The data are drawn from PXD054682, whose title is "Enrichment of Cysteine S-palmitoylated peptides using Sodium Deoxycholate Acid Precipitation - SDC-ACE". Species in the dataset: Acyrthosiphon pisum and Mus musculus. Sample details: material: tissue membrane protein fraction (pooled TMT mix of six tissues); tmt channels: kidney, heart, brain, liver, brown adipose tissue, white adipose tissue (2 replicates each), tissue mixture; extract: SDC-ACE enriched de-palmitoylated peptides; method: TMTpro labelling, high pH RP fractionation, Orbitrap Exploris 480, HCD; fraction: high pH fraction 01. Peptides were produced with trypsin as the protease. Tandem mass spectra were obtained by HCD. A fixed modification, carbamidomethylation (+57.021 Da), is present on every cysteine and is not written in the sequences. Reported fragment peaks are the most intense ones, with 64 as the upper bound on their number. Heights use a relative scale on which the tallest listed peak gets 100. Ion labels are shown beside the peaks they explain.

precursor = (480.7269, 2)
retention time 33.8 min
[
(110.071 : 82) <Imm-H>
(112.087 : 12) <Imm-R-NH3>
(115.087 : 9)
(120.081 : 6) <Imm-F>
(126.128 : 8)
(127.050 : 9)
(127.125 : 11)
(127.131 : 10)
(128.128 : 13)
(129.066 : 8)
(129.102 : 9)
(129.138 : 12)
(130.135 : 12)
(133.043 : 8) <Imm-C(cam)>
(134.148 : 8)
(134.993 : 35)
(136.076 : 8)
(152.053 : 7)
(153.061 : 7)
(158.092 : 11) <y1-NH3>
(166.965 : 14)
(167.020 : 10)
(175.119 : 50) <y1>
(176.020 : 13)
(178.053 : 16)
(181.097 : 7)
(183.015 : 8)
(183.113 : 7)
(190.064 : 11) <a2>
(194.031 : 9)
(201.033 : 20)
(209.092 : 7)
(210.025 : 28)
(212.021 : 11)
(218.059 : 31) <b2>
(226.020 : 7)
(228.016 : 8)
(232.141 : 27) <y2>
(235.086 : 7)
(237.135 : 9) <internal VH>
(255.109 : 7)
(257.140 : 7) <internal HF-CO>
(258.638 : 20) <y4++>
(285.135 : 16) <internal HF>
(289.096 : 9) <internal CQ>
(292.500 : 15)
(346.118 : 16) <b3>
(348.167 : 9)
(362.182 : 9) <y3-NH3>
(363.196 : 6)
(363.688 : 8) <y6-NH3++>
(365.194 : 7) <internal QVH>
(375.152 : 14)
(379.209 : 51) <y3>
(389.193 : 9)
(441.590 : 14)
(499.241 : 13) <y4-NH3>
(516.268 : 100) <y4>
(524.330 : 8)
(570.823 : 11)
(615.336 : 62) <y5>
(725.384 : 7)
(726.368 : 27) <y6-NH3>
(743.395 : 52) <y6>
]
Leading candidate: GCQVHFGR - high
Modified residues: only the fixed ones | Theoretical neutral mass: 959.4396 Da | Matched intensity: 60% | Bonds covered: 6 of 7 | Neutral mass: 959.439 Da | Residues whose order the peaks leave open: G1-C2